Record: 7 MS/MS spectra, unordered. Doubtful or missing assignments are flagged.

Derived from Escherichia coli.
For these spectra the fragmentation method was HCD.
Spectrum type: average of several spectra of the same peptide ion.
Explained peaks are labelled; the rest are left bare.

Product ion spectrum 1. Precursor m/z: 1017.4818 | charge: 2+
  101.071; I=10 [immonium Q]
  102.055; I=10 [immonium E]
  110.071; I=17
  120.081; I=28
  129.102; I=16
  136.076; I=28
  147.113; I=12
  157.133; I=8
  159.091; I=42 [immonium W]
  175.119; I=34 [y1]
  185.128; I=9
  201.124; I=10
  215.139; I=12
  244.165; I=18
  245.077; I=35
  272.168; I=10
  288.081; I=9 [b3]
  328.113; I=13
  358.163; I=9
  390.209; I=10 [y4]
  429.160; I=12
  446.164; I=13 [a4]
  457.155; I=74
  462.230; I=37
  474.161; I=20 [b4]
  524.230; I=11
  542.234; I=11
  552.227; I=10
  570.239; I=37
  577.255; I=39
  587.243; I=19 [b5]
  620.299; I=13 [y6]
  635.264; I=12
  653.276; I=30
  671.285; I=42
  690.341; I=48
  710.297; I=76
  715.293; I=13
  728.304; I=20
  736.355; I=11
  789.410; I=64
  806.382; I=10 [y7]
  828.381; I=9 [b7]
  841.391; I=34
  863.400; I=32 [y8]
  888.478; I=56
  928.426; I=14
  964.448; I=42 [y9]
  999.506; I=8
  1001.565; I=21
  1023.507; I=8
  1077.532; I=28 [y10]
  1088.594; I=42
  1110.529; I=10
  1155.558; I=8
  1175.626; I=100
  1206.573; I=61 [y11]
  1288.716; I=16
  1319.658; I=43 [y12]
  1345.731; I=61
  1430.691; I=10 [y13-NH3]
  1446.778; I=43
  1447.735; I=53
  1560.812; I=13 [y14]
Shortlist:
* DGDWLQIEITGWTESAGR	99%
Protein match: Cytochrome c-type protein TorC (torC, P33226)

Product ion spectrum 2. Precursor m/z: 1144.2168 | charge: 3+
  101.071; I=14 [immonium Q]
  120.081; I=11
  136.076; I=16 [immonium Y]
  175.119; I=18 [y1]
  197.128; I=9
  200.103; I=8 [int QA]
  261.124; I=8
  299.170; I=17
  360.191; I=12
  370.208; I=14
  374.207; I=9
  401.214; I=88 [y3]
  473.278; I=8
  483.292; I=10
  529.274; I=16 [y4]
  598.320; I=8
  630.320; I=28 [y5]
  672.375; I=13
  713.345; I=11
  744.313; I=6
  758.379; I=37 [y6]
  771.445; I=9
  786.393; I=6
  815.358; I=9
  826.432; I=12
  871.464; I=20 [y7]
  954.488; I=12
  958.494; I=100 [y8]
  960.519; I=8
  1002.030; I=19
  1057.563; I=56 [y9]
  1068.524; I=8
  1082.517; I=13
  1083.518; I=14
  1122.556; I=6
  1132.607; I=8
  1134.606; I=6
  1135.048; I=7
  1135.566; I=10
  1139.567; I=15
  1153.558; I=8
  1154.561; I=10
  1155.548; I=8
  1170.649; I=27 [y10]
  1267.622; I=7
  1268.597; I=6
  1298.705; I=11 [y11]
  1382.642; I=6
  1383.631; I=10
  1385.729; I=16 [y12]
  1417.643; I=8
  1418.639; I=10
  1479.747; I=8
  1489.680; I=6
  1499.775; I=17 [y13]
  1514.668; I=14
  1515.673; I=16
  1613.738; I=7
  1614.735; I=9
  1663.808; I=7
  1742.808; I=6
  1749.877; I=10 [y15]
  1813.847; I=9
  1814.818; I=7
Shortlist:
* (+100.02)-AQALDDLQNAQNDLASYNSQLVSLQTQPER	99%
Protein match: Mechanosensitive channel MscK (mscK, P77338)

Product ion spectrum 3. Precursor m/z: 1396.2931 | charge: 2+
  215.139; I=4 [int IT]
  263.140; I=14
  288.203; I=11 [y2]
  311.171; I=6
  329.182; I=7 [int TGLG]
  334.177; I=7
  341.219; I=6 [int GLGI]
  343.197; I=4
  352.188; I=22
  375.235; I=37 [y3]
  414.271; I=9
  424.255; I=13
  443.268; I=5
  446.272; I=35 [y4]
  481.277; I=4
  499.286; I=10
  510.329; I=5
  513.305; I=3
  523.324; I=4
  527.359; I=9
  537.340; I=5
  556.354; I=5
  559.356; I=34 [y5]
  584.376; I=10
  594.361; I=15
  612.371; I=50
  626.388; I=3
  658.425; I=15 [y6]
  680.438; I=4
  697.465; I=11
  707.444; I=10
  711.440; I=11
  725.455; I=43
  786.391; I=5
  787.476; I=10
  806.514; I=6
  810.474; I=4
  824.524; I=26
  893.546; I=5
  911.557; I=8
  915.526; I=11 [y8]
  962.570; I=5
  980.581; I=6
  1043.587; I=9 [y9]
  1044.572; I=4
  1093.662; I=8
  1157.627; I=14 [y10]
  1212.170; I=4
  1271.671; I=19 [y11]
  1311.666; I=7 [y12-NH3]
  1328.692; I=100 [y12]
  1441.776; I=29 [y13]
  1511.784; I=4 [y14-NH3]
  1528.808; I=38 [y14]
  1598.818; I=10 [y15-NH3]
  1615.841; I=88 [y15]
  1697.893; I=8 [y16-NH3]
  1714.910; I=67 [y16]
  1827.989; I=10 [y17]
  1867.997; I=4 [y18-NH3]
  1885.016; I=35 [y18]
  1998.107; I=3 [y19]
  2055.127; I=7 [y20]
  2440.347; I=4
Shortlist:
* K(+68.03)RAVITGLGIVSSIGNNQQEVLASLR	99%
Protein match: 3-oxoacyl-[acyl-carrier-protein] synthase 1 (fabB, P0A953)

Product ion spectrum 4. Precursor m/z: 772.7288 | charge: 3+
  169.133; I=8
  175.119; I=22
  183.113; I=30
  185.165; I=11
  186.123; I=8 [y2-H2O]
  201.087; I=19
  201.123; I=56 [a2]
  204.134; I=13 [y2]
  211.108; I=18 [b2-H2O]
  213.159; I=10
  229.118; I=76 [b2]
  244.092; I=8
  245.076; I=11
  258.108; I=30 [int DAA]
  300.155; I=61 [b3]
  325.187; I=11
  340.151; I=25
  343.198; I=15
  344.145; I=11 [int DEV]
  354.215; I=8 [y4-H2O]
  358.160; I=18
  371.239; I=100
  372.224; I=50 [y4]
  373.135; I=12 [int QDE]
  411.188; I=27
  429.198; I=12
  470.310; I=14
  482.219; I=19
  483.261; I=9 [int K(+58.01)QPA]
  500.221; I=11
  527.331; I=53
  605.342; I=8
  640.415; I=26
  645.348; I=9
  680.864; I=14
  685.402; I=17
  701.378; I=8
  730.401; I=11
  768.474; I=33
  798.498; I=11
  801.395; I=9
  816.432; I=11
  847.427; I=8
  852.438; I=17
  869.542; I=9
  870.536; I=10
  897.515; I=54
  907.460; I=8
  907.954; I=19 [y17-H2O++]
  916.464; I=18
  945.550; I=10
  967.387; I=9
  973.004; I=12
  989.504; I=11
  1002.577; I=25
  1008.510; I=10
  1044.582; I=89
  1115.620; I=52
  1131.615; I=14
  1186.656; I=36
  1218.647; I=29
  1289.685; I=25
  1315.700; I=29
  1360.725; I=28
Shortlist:
* LDAALQDEVAASEGFLK(+58.01)QPAGK	60%

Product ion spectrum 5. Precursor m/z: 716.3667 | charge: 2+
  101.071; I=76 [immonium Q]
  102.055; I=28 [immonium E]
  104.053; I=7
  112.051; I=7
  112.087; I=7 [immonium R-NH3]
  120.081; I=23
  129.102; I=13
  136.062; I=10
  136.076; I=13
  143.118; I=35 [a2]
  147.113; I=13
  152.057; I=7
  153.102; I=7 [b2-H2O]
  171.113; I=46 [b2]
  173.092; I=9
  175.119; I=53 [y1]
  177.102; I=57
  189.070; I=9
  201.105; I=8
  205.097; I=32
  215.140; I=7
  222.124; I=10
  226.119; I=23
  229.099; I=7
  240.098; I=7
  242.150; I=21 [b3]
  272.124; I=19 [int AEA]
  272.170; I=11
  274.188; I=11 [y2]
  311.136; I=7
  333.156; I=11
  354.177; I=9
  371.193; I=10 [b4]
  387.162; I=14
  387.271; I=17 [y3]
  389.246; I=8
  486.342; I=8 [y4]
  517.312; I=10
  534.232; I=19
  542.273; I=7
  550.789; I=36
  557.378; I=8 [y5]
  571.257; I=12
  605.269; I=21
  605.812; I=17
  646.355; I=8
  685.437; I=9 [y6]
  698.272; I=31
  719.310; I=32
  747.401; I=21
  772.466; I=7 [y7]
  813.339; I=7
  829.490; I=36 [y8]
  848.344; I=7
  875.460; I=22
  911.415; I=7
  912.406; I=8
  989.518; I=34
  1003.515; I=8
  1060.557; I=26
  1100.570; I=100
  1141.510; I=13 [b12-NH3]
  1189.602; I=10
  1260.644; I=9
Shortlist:
* AVAEAC(+58.01)GSQAVIVR	99%
Protein match: Phosphoenolpyruvate-protein phosphotransferase (ptsI, P08839)

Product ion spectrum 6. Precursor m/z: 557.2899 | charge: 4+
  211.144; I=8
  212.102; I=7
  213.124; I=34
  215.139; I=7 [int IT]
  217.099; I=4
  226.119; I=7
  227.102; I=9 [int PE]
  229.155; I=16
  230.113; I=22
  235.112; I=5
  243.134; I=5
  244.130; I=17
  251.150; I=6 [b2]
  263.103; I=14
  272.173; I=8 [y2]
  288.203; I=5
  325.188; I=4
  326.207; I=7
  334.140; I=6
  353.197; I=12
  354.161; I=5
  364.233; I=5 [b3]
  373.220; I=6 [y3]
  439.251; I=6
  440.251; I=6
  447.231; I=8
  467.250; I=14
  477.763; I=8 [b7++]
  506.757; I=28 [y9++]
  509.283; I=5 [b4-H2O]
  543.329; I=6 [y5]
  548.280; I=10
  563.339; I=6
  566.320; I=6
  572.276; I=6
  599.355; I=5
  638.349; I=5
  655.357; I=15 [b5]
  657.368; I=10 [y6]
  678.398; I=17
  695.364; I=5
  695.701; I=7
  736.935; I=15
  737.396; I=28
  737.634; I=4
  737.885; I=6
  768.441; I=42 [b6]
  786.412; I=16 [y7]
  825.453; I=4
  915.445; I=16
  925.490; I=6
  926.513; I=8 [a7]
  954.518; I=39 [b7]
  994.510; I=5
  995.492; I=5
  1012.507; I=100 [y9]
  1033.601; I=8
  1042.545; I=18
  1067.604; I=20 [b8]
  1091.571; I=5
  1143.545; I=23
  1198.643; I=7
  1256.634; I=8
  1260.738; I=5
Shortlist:
* LHLYQIWIM(+15.99)PEENGITPR	98%
Protein match: Quercetin 2,3-dioxygenase (yhhW, P46852)

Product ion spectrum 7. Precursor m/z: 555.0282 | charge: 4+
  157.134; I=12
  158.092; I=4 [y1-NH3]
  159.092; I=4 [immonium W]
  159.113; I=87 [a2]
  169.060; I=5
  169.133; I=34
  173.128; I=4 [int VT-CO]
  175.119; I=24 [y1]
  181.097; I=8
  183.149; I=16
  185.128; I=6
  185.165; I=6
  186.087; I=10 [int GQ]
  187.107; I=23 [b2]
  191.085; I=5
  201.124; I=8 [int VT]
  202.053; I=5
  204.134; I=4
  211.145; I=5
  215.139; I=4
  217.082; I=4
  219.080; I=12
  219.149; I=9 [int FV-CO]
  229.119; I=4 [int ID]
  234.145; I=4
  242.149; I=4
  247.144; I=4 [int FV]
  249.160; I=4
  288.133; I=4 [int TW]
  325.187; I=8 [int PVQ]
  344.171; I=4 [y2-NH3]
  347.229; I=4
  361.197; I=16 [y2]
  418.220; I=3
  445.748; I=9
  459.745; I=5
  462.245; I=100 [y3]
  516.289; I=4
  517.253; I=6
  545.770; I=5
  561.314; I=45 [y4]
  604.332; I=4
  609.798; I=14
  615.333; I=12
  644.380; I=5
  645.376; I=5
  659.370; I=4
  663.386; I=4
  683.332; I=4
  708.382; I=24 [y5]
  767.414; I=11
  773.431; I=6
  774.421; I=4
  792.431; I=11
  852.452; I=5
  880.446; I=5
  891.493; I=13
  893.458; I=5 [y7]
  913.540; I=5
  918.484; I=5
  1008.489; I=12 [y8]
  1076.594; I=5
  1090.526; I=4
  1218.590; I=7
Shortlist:
* SVPVQHPM(+57.02)YIDGQFVTWR	60%
* SVPVQH(+57.02)PMYIDGQFVTWR	25%
* (+57.02)-SVPVQHPMYIDGQFVTWR	5%
Too few site-determining ions to place the modification firmly.
Protein match: Lactaldehyde dehydrogenase (aldA, P25553)